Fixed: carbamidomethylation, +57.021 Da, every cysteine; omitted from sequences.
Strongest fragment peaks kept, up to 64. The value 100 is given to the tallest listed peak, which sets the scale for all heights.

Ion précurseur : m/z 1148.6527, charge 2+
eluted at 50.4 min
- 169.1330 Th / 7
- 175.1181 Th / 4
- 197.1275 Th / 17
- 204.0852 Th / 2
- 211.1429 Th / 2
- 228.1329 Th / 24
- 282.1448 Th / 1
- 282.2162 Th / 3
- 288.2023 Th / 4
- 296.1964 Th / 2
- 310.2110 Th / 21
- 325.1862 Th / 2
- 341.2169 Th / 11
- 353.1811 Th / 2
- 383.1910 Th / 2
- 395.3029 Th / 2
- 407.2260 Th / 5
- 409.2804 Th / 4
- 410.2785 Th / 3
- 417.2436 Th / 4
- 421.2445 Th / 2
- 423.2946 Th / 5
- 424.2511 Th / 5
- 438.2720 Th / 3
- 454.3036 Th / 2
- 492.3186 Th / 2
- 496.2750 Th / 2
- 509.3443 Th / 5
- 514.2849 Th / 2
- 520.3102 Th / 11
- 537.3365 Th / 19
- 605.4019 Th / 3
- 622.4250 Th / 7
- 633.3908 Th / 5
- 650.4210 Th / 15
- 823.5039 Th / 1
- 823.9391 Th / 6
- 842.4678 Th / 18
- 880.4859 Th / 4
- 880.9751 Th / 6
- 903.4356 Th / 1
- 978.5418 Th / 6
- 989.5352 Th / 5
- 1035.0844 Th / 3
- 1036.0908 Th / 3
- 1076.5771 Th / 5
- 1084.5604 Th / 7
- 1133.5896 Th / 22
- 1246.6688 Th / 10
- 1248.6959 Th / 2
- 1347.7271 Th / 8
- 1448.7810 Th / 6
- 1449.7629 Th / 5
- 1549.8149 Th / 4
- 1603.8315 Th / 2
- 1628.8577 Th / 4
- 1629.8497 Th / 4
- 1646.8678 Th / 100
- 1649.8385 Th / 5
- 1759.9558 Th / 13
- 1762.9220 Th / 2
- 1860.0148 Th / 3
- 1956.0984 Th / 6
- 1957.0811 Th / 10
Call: LNLPVLPTTTIGSFPQTVELR
Reliability: 99%
Alternatives: none
PTMs: none | Chemical formula: C105H174N26O31 | Error: +3.1 ppm | Intensity explained: 83% | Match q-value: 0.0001 | Observed mass: 2295.291 Da
Peaks accounted for: y1 at 175.1181 | y2 at 288.2023 | y3 at 417.2436 | y7 at 842.4678 | y8 at 989.5352 | y9 at 1076.5771 | y10 at 1133.5896 | y11 at 1246.6688 | y12 at 1347.7271 | y13 at 1448.7810 | y14 at 1549.8149 | y15 at 1646.8678 | y15²⁺ at 823.9391 | y16 at 1759.9558 | y16²⁺ at 880.4859 | y18 at 1956.0984 | y18²⁺ at 978.5418 | y19²⁺ at 1035.0844 | b2 at 228.1329 | b3 at 341.2169 | b4 at 438.2720 | b5 at 537.3365 | b6 at 650.4210 | y15-H2O at 1628.8577 | y15-NH3 at 1629.8497 | b4-NH3 at 421.2445 | b5-NH3 at 520.3102 | b6-NH3 at 633.3908 | a5 at 509.3443 | a6 at 622.4250 | int. PV-CO at 169.1330 | int. PV at 197.1275 | int. LP at 211.1429 | int. LPV at 310.2110 | int. NLP at 325.1862 | int. LPVL at 423.2946 | int. NLPV at 424.2511 | int. PTTTI at 514.2849

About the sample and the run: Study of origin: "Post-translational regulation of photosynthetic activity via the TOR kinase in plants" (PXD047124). Source species: Nicotiana benthamiana. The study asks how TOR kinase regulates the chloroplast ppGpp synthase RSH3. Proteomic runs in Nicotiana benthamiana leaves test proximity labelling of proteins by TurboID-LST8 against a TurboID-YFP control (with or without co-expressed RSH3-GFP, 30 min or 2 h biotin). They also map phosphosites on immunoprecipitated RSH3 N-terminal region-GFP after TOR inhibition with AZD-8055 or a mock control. Sample details: material: leaf; treatment: biotin labelling; time: 2 h; extract: streptavidin enrichment of biotinylated proteins. Protease: trypsin. MS2 spectra: HCD, acquired on Q Exactive.